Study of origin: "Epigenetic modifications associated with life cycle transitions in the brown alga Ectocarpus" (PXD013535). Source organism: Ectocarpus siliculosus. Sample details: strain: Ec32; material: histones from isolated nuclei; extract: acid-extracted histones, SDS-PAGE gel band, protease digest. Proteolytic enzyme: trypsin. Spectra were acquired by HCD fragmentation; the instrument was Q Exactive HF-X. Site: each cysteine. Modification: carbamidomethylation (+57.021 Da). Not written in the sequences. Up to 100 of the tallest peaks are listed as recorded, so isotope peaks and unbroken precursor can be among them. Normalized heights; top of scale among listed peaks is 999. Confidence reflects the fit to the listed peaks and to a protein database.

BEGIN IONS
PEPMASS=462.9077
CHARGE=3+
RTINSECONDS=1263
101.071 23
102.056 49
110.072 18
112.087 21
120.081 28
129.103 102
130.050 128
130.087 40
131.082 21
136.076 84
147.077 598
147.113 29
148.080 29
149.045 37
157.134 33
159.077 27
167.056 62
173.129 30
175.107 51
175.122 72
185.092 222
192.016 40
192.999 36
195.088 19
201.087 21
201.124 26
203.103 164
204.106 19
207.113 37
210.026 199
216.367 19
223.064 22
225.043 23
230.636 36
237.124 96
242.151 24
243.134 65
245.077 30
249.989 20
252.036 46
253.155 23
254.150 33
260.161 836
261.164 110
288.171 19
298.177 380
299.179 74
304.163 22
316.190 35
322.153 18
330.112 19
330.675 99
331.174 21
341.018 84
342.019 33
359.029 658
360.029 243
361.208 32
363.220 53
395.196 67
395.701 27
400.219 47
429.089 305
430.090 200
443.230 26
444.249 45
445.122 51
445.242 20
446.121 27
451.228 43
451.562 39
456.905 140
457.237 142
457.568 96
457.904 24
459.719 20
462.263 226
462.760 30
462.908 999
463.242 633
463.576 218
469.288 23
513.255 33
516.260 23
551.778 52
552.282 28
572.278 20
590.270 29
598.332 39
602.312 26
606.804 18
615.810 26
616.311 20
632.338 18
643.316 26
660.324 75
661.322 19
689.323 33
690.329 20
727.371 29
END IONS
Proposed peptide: QRALEEAERER [90%]
PTMs: none
Error: +0.1 ppm
Share of listed intensity explained: 31%
Bond coverage: 8 of 10
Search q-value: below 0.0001
From protein: Uncharacterized protein (Esi_0220_0024, D8LIM9)
Order not fixed by the main ion series: Q1-R2, A7-E8
Peak annotations: a1 = 101.071; E immonium = 102.056; R-NH3 immonium = 112.087; y3^2+ = 230.636; y2 = 304.163; y5^2+ = 330.675; y5^2+ isotope = 331.174; y6^2+ = 395.196; y6^2+ isotope = 395.701; parent-H2O^3+ = 456.905; parent-NH3^3+ = 457.237; parent-NH3^3+ isotope = 457.568; parent-NH3^3+ 2nd isotope = 457.904; y7^2+ = 459.719; parent^3+ = 462.908; parent^3+ isotope = 463.242; parent^3+ 2nd isotope = 463.576; b4 = 469.288; y8^2+ = 516.260; y9^2+ = 551.778; y9^2+ isotope = 552.282; y4-NH3 = 572.278; b5 = 598.332; b10^2+ = 606.804; y5-NH3 = 643.316; b6 = 727.371